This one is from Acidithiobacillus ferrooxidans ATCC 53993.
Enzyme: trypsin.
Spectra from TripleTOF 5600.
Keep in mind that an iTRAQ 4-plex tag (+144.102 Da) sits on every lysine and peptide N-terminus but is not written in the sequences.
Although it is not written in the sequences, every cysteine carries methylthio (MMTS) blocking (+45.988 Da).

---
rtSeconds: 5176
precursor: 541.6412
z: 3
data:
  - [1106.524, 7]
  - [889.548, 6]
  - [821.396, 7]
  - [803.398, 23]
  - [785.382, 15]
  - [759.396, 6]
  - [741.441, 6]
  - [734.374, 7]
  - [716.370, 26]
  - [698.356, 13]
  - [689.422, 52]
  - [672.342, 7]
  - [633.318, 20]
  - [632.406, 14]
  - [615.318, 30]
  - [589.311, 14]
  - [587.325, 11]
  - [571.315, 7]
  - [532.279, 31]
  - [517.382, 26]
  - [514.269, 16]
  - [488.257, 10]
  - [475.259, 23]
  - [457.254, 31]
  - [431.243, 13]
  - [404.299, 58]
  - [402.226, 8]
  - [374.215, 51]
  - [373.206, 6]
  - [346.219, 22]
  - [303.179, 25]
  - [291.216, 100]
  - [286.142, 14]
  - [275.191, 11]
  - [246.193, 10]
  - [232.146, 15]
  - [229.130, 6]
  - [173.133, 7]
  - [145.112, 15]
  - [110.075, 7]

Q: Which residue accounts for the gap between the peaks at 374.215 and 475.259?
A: The gap equals 101.044 and corresponds to threonine (T), which has a residue mass of 101.048.

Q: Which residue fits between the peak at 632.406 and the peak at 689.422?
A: The gap is 57.016, which matches glycine (G), residue mass 57.021.

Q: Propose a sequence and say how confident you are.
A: SAATGTTSLGDLIK
Est. probability: 99%
Other candidates: n/a

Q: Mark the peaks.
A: y1 (291.216), y2 (404.299), y5 (689.422), b3 (374.215), b4-H2O (457.254), b5 (532.279), b6-H2O (615.318), y3 (517.382), b7-H2O (716.370), b2 (303.179), b4 (475.259), b8-H2O (803.398), a3 (346.219), b5-H2O (514.269), y4 (632.406), b11 (1106.524), b7 (734.374), y7 (889.548)

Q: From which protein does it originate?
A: 30S ribosomal protein S1 (DN052_02460, A0A2W1K5E4), residues 544 to 557 (other genes whose proteins hold it: 1).